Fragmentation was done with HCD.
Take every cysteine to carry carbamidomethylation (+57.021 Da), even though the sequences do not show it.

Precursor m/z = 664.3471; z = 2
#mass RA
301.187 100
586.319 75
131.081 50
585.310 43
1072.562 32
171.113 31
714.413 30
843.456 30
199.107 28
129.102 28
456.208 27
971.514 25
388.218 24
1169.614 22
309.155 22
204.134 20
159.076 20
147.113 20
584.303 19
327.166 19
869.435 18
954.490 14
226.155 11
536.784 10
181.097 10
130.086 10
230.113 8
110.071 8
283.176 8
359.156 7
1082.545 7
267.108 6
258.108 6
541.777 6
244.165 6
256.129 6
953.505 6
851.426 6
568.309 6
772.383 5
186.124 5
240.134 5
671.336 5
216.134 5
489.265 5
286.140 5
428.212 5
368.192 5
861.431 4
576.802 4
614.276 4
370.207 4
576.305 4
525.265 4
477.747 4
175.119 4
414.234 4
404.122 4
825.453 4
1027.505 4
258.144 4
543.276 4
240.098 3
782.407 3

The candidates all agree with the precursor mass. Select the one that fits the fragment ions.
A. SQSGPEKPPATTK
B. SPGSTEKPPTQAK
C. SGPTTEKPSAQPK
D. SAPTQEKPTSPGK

Pick D, SAPTQEKPTSPGK. b and y ions with a match: 1 for A, 1 for B, 2 for C and 17 for D.

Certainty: 0.99
Interpreted peaks: 129.102 [y1-H2O] | 130.086 [y1-NH3] | 131.081 [a2] | 147.113 [y1] | 159.076 [b2] | 171.113 [PT-CO internal] | 181.097 [PT-H2O internal] | 186.124 [y2-H2O] | 199.107 [PT internal] | 204.134 [y2] | 226.155 [KP internal] | 230.113 [TQ internal] | 240.098 [QE-H2O internal] | 240.134 [EK-H2O internal] | 256.129 [b3] | 258.108 [QE internal] | 258.144 [EK internal] | 283.176 [y3-H2O] | 286.140 [PTS internal] | 301.187 [y3] | 309.155 [PTQ-H2O internal] | 327.166 [PTQ internal] | 359.156 [TQE internal] | 370.207 [y4-H2O] | 388.218 [y4] | 414.234 [KPTS internal] | 456.208 [PTQE internal] | 477.747 [y9-NH3²⁺] | 489.265 [y5] | 536.784 [y10²⁺] | 568.309 [y6-H2O] | 576.305 [y11-H2O²⁺] | 576.802 [y11-NH3²⁺] | 584.303 [PTQEK internal] | 585.310 [y11²⁺] | 586.319 [y6] | 614.276 [b6] | 714.413 [y7] | 843.456 [y8] | 953.505 [y9-H2O] | 954.490 [y9-NH3] | 971.514 [y9] | 1027.505 [b10] | 1072.562 [y10] | 1169.614 [y11]